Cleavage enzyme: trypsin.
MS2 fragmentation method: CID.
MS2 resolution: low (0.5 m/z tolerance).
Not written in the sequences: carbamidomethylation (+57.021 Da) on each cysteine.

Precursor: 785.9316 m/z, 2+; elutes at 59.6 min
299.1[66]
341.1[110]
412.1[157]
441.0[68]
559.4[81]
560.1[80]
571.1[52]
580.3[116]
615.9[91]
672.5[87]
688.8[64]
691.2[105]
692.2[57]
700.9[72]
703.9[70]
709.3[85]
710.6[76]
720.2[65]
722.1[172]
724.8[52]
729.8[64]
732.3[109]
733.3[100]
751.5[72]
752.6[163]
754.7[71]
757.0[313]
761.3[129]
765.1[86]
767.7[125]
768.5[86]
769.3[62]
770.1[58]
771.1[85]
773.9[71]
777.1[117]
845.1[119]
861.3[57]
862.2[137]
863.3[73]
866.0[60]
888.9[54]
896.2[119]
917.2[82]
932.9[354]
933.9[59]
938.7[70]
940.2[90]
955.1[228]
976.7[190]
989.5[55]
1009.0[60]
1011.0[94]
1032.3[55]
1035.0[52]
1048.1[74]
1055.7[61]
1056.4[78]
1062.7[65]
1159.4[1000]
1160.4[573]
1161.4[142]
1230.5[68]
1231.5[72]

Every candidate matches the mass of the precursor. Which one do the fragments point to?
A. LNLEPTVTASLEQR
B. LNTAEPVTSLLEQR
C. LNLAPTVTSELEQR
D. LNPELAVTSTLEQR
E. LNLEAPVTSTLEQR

Choice C, LNLAPTVTSELEQR. b and y ions matched in the spectrum: 6 for A, 2 for B, 12 for C, 5 for D and 7 for E.

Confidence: fairly high, 90%
Peaks accounted for:
341.1 → b3
412.1 → b4
580.3 → y10++
615.9 → y11++
672.5 → y12++
691.2 → b7-H2O
709.3 → b7
761.3 → y6
862.2 → y7
863.3 → y7 isotope
1159.4 → y10
1160.4 → y10 isotope
1230.5 → y11